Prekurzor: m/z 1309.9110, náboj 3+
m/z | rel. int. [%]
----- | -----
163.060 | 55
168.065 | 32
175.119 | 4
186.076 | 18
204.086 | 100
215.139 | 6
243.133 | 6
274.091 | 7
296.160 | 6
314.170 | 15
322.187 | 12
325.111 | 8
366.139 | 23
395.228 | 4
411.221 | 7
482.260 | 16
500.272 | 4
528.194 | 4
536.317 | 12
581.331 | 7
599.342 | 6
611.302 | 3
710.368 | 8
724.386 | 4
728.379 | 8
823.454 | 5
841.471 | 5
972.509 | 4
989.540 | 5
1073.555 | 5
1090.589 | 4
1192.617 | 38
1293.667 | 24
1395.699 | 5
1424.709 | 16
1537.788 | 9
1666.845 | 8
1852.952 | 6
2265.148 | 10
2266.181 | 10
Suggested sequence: unknown

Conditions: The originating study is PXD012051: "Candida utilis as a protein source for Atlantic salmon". The specimen is from Salmo salar. Sample conditions: material: blood plasma. Peptides were generated by digestion with trypsin. Source instrument: Q Exactive.